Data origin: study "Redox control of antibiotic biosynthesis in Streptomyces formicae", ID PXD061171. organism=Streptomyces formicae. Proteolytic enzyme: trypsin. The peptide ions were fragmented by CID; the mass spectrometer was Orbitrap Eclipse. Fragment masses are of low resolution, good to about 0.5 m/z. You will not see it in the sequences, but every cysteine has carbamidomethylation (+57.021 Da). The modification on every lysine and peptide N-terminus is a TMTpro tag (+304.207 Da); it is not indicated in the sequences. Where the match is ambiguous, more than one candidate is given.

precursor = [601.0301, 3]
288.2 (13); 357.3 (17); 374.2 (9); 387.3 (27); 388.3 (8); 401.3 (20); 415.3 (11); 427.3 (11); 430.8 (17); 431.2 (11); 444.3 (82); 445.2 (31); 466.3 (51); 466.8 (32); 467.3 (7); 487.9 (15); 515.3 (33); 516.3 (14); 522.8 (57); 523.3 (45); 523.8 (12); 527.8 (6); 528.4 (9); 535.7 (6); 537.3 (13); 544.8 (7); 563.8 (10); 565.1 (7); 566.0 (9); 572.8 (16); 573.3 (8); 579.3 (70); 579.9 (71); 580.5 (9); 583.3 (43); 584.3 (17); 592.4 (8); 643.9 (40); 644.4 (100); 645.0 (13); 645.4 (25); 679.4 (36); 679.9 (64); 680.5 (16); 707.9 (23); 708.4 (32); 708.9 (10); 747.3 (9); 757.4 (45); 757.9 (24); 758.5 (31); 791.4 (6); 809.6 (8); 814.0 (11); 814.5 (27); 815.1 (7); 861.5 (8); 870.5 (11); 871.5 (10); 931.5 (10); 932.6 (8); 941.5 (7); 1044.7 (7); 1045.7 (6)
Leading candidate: IEEAIALIEAGVLR - confident, 99%
Calculated monoisotopic mass: 1800.0681 Da; Mass error: +0.2 ppm; Bond coverage: 10 of 13; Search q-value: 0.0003; Species: Streptomyces formicae; Precursor neutral mass: 1800.068 Da
Peak annotations: 288.2 -> y2, 387.3 -> y3, 444.3 -> y4, 515.3 -> y5, 644.4 -> y6, 870.5 -> y8, 941.5 -> y9, 527.8 -> y10++, 747.3 -> b4, 931.5 -> b6, 1044.7 -> b7, 522.8 -> b7++, 579.3 -> b8++, 643.9 -> b9++, 679.4 -> b10++, 707.9 -> b11++, 757.9 -> b12++, 814.0 -> b13++, 388.3 -> y3 13C, 445.2 -> y4 13C, 516.3 -> y5 13C